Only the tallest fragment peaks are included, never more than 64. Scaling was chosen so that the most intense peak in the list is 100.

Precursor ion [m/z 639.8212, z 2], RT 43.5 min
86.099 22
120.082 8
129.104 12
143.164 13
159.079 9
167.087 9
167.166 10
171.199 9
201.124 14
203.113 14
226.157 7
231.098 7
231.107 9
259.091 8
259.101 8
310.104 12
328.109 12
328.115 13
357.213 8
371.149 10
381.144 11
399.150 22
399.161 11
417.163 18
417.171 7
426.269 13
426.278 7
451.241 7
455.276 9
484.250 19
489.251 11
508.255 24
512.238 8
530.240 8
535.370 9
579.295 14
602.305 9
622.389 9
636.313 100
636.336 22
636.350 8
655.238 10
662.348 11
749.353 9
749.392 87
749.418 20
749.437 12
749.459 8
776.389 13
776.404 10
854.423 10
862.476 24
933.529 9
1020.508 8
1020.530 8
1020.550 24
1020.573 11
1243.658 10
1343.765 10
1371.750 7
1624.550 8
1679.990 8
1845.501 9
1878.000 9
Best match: EESAILGAGREF
ID confidence: almost certain, 99%
Modifications: none; Chemical formula: C55H87N15O20; Theoretical neutral mass: 1277.6252 Da; Backbone bonds with an ion: 7 of 11; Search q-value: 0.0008; From protein: E3 ubiquitin-protein ligase MYCBP2 (MYCBP2, O75592); Protein positions: 529-540; Taxon: Homo sapiens; Neutral mass: 1277.628 Da; Order taken from the database: G9-F12
Peak identities:
mz,ion
508.26,y4
579.30,y5
636.31,y6
749.39,y7
862.48,y8
933.53,y9
1020.55,y10
259.09,b2
417.16,b4
530.24,b5
328.12,b3-H2O
399.15,b4-H2O
512.24,b5-H2O
484.25,b10-NH3^2
231.10,a2
86.10,imm(L/I)
120.08,imm(F)

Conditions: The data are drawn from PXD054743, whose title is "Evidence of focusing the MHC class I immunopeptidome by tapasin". Biological source: Homo sapiens. Sample details: strain: LCL 721.220; material: B-lymphoblast cell line; genotype: HLA-B*44:02 with tapasin; extract: MHC class I immunoaffinity purified peptides, acid eluted; fraction: 8. Take into account that no protease digestion was applied to these peptides. Run on TripleTOF 5600.